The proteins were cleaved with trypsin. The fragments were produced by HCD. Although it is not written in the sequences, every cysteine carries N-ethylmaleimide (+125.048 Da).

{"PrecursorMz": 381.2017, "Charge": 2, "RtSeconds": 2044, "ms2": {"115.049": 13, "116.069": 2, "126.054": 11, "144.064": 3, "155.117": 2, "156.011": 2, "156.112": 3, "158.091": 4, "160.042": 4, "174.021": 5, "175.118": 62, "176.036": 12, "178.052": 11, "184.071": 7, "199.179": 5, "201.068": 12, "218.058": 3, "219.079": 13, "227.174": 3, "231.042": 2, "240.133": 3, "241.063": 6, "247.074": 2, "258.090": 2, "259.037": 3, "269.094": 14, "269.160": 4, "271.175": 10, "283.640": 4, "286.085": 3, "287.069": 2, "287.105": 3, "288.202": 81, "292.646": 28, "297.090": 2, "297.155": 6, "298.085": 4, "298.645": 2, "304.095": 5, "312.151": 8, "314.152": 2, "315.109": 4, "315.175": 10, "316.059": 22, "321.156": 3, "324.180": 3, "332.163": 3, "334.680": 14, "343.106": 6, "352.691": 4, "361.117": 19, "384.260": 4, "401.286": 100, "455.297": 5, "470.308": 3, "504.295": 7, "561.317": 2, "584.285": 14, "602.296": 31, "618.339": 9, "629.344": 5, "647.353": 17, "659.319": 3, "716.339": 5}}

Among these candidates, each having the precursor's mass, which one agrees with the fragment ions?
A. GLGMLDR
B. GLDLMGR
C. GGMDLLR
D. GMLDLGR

C, peptide GGMDLLR.

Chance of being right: 0.95
Annotation:
175.118	y1
288.202	y2
401.286	y3
647.353	y5
324.180	y5^2
352.691	y6^2
115.049	b2
361.117	b4
158.091	y1-NH3
271.175	y2-NH3
384.260	y3-NH3
629.344	y5-H2O
315.175	y5-H2O^2
343.106	b4-H2O
199.179	int. LL-CO
219.079	int. MD-CO
227.174	int. LL
247.074	int. MD
304.095	int. GMD